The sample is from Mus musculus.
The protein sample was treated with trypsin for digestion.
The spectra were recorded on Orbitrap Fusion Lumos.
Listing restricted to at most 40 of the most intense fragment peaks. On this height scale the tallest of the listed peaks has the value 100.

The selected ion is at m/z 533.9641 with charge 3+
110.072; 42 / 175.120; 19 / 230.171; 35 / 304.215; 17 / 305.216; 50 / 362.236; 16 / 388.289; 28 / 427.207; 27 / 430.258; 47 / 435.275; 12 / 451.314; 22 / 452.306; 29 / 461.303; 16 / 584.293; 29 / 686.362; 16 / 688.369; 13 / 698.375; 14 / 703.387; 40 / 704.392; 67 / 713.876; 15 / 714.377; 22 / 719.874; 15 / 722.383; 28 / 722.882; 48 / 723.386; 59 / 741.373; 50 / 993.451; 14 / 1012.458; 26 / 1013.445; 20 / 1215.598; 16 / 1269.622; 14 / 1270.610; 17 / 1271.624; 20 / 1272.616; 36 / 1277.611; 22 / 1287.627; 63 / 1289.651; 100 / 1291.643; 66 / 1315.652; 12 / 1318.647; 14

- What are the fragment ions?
  y1 +K[+304.2071] = 451.31; y2++ +R = 304.22; y4++ +HD = 430.26; b1 +[+304.2071]-G = 362.24; b4 +YTD = 741.37; b6 +HD = 993.45; imm(H) = 110.07; intact tag = 305.22

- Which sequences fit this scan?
  [+304.2071]-GYTDHDRK[+304.2071] [95%]

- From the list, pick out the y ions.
  y1, y2 and y4.